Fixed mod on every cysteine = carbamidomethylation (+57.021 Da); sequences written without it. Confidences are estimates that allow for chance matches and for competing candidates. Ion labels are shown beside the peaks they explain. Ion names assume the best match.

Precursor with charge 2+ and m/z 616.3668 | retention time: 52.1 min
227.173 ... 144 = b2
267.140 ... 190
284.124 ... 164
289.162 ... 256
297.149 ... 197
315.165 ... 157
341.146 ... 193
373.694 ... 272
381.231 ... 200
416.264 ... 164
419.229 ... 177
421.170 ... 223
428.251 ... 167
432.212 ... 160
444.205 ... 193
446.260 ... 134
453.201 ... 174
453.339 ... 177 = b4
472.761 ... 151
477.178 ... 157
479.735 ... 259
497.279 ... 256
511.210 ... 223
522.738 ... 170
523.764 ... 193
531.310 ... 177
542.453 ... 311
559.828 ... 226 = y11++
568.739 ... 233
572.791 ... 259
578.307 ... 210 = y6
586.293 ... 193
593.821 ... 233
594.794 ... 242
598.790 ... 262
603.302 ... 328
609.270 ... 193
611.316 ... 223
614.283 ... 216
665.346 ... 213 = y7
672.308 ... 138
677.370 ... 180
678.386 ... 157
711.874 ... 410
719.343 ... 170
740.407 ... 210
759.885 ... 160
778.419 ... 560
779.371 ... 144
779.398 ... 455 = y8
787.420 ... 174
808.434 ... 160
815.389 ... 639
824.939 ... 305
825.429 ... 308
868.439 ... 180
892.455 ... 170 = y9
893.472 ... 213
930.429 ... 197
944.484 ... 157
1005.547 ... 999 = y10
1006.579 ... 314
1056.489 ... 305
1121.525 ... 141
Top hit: ILIINSGSSSIK
Estimated confidence: 0.90
Mods: none; Chemical formula: C54H98N14O18; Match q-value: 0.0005; Protein: Acetate kinase (ackA, A5FE24); Position in protein: 3-14; Precursor neutral mass: 1230.719 Da

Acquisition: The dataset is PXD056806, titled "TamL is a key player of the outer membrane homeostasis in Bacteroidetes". The sample was prepared from Flavobacterium johnsoniae. The sample: medium: CYE medium. Protease: trypsin. Data acquired on timsTOF Pro.